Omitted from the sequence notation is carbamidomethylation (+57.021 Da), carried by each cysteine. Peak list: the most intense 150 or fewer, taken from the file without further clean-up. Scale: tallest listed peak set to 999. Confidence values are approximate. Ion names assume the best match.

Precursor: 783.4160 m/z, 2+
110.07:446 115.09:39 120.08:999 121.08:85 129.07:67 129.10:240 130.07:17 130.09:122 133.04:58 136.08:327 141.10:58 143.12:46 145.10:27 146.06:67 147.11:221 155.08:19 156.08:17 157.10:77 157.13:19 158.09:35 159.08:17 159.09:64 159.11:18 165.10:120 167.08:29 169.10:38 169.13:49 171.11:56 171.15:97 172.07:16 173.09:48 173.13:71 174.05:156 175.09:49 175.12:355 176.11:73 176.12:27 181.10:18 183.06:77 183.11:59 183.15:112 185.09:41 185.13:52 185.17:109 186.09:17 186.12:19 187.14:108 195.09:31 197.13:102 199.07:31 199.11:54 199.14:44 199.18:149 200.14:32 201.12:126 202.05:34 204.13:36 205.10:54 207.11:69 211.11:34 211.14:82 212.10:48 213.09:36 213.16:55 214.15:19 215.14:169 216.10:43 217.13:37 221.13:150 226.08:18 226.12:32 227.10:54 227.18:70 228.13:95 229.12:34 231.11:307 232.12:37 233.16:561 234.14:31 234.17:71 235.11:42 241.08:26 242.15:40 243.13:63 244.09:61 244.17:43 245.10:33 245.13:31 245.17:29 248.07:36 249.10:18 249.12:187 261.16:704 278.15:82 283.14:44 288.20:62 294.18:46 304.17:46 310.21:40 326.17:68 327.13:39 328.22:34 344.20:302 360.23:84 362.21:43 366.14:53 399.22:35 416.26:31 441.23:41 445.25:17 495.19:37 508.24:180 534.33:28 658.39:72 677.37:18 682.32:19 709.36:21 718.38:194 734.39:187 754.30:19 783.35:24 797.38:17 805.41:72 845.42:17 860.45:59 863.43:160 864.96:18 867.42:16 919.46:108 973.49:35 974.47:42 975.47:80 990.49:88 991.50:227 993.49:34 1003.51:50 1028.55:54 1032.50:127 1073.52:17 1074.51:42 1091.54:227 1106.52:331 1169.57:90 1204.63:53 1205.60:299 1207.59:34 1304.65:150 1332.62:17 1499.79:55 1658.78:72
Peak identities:
120.08  imm. F
231.11  b2-H2O
344.20  b3-H2O
129.10  y1-H2O
1091.54  y10
147.11  y1
718.38  y6
249.12  b2
508.24  y4
221.13  a2
130.09  y1-NH3
919.46  y8
990.49  y9
121.08  imm. F iso1
278.15  y2
805.41  y7
1204.63  y11
362.21  b3
1074.51  y10-NH3
441.23  internal-PITE
310.21  internal-TLL-H2O
232.12  b2-H2O iso1
399.22  internal-SPIT
328.22  internal-TLL
1073.52  y10-H2O
Suggested sequence: FTLLTANSPITEMK 99%
Calculated mass: 1564.8171 Da; Mass error: +0.2 ppm; Bonds covered: 10 of 13; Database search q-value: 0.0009; Observed mass: 1564.817 Da; Order taken from the database: F1-T2, P9-I10, T11-E12

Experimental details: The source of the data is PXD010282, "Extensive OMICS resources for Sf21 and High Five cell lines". Organisms in this study: Spodoptera frugiperda and Trichoplusia ni. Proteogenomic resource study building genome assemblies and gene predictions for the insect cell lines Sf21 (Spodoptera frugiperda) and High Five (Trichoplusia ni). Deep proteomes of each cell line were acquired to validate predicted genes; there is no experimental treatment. The digesting enzyme was trypsin. These are deconvoluted peaks, so an ion of higher charge, the precursor included, can appear at its 1+ m/z.